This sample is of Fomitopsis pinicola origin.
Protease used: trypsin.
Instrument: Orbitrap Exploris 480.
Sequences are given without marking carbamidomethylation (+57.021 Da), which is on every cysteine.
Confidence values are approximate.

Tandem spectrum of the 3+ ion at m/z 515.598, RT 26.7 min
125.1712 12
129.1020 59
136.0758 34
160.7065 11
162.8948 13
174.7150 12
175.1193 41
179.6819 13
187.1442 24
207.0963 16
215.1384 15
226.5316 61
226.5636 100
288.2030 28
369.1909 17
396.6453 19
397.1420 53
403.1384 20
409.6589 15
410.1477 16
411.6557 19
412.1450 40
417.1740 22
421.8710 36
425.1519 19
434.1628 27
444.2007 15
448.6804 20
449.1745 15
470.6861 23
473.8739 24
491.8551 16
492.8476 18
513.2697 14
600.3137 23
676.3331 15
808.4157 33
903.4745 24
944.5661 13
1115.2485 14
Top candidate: QRVESHYDLELR
Reliability: very likely, 90%
Modified residues: none | Chemical formula: C66H105N21O22 | Calculated mass: 1543.7743 Da | Intensity explained: 19% | Cleavages seen: 5 of 11 | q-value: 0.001 | Neutral mass: 1543.772 Da | Residues whose order the peaks leave open: Q1-E4, Y7-E10
Assignments:
125.1712 12 none
129.1020 59 none
136.0758 34 imm Y
160.7065 11 none
162.8948 13 none
174.7150 12 none
175.1193 41 y1
179.6819 13 none
187.1442 24 none
207.0963 16 none
215.1384 15 none
226.5316 61 none
226.5636 100 none
288.2030 28 y2
369.1909 17 b6²⁺
396.6453 19 none
397.1420 53 none
403.1384 20 none
409.6589 15 none
410.1477 16 none
411.6557 19 none
412.1450 40 none
417.1740 22 none
421.8710 36 none
425.1519 19 none
434.1628 27 none
444.2007 15 none
448.6804 20 none
449.1745 15 none
470.6861 23 none
473.8739 24 none
491.8551 16 none
492.8476 18 none
513.2697 14 b4
600.3137 23 b5
676.3331 15 none
808.4157 33 y6
903.4745 24 none
944.5661 13 none
1115.2485 14 none